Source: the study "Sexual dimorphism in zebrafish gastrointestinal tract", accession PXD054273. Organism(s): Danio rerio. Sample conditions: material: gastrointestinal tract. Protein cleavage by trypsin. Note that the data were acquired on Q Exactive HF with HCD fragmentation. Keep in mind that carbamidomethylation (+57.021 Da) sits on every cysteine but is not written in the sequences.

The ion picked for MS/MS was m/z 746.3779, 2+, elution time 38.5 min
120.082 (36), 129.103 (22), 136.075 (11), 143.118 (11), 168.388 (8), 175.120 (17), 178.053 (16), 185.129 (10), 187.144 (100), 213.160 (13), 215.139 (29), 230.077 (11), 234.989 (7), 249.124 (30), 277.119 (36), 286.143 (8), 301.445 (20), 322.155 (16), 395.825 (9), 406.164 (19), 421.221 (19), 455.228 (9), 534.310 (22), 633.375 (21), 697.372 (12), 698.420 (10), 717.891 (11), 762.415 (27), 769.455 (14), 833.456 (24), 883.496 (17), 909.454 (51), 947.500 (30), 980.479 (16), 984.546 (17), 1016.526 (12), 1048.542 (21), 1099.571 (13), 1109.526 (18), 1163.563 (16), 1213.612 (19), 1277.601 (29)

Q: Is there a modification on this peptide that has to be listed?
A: Yes. To be listed: oxidation on M12.

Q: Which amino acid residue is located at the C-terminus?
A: Arginine, symbol R.

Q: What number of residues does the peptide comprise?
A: Peptide length = 13 residues.

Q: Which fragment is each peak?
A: {"175.12": "y1 +R", "322.16": "y2 +M[Oxidation]", "421.22": "y3 +V", "534.31": "y4 +L", "633.38": "y5 +V", "762.42": "y6 +E", "833.46": "y7 +A", "947.50": "y8 +N", "1048.54": "y9 +T", "1163.56": "y10 +D", "1277.60": "y11 +N", "215.14": "b2 +TL", "698.42": "y6-CH4SO", "769.46": "y7-CH4SO", "883.50": "y8-CH4SO", "984.55": "y9-CH4SO", "1099.57": "y10-CH4SO", "1213.61": "y11-CH4SO", "187.14": "a2", "213.16": "internal VL", "230.08": "internal ND"}

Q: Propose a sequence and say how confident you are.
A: TLNDTNAEVLVM[Oxidation]R
Assignment confidence: confident
Competing matches: none close